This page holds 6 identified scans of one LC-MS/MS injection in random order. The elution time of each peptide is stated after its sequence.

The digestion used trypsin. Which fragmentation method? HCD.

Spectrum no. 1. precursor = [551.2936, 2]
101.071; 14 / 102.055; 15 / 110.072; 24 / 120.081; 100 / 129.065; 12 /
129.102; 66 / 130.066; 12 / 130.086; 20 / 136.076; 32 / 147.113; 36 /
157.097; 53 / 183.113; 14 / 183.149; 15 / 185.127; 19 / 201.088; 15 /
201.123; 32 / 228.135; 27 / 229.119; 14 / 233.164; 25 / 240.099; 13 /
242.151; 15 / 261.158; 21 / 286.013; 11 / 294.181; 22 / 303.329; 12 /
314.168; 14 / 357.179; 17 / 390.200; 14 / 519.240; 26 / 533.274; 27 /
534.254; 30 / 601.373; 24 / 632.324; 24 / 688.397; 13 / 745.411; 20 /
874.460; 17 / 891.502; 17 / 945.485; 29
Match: (carb)-LAELIEQDK, probability 90%
Labelled peaks:
ion	m/z
y1	147.113
y3	390.200
y4	519.240
y5	632.324
y6	745.411
y7	874.460
y8	945.485
b1	157.097
b2	228.135
b3	357.179
y1-NH3	130.086
a1	129.102
immonium Q	101.071
immonium E	102.055
Elution time: 121.5 minutes

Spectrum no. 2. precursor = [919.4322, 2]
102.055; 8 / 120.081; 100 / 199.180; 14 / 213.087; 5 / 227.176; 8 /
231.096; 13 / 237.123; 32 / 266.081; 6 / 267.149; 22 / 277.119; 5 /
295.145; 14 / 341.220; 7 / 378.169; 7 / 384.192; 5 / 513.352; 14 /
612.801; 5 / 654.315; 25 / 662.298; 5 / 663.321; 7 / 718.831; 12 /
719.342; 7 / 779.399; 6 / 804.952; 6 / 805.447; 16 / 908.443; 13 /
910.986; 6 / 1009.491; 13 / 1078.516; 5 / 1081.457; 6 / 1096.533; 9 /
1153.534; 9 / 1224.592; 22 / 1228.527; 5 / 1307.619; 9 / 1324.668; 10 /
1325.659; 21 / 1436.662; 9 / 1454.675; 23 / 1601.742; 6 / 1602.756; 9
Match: LLNEATHETSGATEFFA, probability 99%
Labelled peaks:
ion	m/z
y2	237.123
y3	384.192
b2	227.176
b3	341.220
b7	779.399
b8	908.443
b9	1009.491
b10	1096.533
b11	1153.534
b12	1224.592
b12(2+)	612.801
b13	1325.659
b13(2+)	663.321
b14	1454.675
b15	1601.742
b10-H2O	1078.516
b13-H2O	1307.619
b13-H2O(2+)	654.315
b14-H2O	1436.662
b14-H2O(2+)	718.831
b14-NH3(2+)	719.342
a2	199.180
int. ET-H2O	213.087
int. ET	231.096
int. FF-CO	267.149
int. EF	277.119
int. FF	295.145
int. TEF	378.169
immonium E	102.055
immonium F	120.081
b15 isotope	1602.756
Elution time: 93.9 minutes

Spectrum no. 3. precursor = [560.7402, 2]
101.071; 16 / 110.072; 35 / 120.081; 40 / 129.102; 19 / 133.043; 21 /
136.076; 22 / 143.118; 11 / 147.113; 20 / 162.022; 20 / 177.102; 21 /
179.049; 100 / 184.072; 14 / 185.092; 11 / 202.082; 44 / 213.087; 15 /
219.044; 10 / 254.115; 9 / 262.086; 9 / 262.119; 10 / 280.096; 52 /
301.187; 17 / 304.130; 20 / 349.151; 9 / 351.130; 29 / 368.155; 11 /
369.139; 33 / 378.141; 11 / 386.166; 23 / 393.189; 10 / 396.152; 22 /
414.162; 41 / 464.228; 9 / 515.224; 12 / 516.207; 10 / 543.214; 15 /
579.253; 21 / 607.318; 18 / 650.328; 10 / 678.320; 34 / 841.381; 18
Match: SPAHADVYTC(cam), probability 99%
Labelled peaks:
ion	m/z
y1	179.049
y2	280.096
b2	185.092
b4	393.189
b5	464.228
b6	579.253
b7	678.320
b8	841.381
y2-H2O	262.086
a7	650.328
immonium H	110.072
immonium C(cam)	133.043
immonium Y	136.076
Elution time: 40.9 minutes

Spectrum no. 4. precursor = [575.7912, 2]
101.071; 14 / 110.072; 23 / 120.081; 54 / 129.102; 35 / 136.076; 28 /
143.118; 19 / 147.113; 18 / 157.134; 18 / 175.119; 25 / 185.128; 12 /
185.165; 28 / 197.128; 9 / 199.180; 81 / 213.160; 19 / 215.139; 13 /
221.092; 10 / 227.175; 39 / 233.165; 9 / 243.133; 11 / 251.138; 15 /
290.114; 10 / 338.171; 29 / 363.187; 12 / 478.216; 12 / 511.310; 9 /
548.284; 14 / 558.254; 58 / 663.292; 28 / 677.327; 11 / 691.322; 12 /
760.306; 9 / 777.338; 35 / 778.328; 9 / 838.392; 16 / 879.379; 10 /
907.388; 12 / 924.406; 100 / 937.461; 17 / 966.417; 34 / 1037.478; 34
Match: ILFNGQDSEK, probability 99%
Labelled peaks:
ion	m/z
y1	147.113
y3	363.187
y4	478.216
y6	663.292
y7	777.338
y8	924.406
y9	1037.478
b2	227.175
y1-H2O	129.102
y7-NH3	760.306
y8-NH3	907.388
a2	199.180
immonium Q	101.071
immonium F	120.081
Elution time: 56.0 minutes

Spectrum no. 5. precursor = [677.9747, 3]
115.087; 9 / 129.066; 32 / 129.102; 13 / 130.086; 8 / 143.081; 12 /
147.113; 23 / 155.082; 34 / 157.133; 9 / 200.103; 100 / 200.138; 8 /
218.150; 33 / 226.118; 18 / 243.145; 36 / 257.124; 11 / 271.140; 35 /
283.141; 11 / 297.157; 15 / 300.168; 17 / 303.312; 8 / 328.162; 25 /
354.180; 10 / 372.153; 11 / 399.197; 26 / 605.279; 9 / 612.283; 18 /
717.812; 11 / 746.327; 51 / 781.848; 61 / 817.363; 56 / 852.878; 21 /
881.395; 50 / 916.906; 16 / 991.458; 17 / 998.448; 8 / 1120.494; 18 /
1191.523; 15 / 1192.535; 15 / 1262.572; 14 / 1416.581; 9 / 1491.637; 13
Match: AGAAGAAAGGDAAEEEKEEEAK, probability 99%
Labelled peaks:
ion	m/z
y1	147.113
y2	218.150
y5	605.279
y8	991.458
y9	1120.494
y10	1191.523
y11	1262.572
y13(2+)	717.812
y14	1491.637
y14(2+)	746.327
y15(2+)	781.848
y16(2+)	817.363
y17(2+)	852.878
y18(2+)	881.395
y19(2+)	916.906
b2	129.066
b3	200.103
b4	271.140
b5	328.162
b6	399.197
y1-H2O	129.102
y1-NH3	130.086
y2-H2O	200.138
a4	243.145
a5	300.168
int. AA-CO	115.087
int. AA	143.081
int. GAAG	257.124
y10 isotope	1192.535
Elution time: 37.8 minutes

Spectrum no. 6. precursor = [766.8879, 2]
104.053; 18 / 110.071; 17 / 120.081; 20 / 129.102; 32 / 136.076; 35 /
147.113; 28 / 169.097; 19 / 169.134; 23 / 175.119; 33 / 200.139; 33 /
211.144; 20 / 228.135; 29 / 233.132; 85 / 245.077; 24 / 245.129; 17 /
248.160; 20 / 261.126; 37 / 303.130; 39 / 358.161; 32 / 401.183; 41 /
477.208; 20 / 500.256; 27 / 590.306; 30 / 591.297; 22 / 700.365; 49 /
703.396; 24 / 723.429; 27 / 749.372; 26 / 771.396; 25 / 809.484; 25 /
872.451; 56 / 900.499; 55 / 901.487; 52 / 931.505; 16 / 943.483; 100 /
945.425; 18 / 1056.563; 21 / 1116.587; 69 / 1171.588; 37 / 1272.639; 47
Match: M(ox)ITDIATAPAEIDR, probability 99%
Labelled peaks:
ion	m/z
y1	175.119
y6	700.365
y7	771.396
y8	872.451
y9	943.483
y10	1056.563
y11	1171.588
y12	1272.639
b2	261.126
b4	477.208
a2	233.132
int. EID	358.161
immonium M	104.053
Elution time: 84.1 minutes